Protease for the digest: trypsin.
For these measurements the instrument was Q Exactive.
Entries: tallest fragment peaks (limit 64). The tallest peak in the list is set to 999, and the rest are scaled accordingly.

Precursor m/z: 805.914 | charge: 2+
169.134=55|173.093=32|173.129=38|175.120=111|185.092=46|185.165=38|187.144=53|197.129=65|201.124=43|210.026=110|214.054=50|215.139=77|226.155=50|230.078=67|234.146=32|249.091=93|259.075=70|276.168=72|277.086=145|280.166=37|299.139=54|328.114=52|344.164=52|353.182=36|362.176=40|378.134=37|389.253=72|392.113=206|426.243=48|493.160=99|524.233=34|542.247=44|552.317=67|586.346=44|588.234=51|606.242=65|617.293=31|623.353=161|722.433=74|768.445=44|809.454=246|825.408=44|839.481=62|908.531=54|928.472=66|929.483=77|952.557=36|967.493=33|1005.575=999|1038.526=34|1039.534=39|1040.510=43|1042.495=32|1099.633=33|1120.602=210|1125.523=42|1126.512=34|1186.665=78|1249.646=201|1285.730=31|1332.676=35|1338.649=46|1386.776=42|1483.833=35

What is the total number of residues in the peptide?
Residues: 14.

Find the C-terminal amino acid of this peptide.
R, that is, arginine.

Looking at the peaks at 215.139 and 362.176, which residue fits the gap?
Gap of 147.037 observed, consistent with residue mass 147.035 for methionine (M) with oxidation.

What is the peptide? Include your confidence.
LTM(ox)EDPVSVAYITR (very strong)

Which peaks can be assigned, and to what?
y9	1005.575
y7	809.454
y10	1120.602
internal-M(ox)ED	392.113
y11	1249.646
y5	623.353
internal-M(ox)E	277.086
y1	175.120
internal-TM(ox)ED	493.160
internal-TM(ox)	249.091
b2	215.139
y3	389.253
y2	276.168
internal-M(ox)E-H2O	259.075
y4	552.317
b5	606.242
b2-H2O	197.129
y8	908.531
a2	187.144
b3-H2O	344.164
b5-H2O	588.234
b5-CH4SO	542.247
b3	362.176
internal-TM(ox)E	378.134
y12-CH4SO	1332.676

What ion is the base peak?
m/z: 1005.575 | Ion: y9 | Description: the last 9 residues (PVSVAYITR), charge 1+